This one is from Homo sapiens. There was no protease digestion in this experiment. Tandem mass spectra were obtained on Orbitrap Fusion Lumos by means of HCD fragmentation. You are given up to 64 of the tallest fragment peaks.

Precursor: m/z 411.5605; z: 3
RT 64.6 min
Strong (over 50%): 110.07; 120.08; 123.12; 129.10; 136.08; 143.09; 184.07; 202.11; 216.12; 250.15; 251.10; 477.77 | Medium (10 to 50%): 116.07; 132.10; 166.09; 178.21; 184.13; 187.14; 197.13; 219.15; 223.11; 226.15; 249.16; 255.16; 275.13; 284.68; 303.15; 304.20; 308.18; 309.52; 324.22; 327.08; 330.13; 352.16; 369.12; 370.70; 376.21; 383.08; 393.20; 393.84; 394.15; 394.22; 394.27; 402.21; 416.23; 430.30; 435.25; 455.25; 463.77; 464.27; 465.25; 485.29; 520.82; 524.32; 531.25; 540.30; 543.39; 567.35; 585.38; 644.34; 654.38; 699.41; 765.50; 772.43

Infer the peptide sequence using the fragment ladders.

Precursor m/z 411.5605, charge 3+, neutral mass 1231.660 Da.

y ladder as read from the C-terminus, with water plus a proton (19.018) as the base:
y1 166.09: +147.07 = F
y2 303.15: +137.06 = H
y3 402.21: +99.06 = V
y4 531.25: +129.04 = E
y5 644.34: +113.09 = L/I
y6 772.43: +128.09 = K
Between the last y ion and the whole peptide (MH+): 460.24 = an unassigned stretch

Putting the steps together: [460.24 Da]KLEVHF. This is not a full sequence. L stands for leucine or isoleucine, which have the same mass.

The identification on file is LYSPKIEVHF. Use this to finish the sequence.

460.24: LYSP, 460.232 by calculation
Total: 1231.660 Da calculated, 1231.660 Da from the precursor.

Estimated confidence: near certain, 99%
What each peak is:
136.08 Y immonium
120.08 F immonium
110.07 H immonium
303.15 y(2)
249.16 a(2)
166.09 y(1)
435.25 y(7)^2+
402.21 y(3)
644.34 y(5)
567.35 int(PKIEV)
531.25 y(4)
772.43 y(6)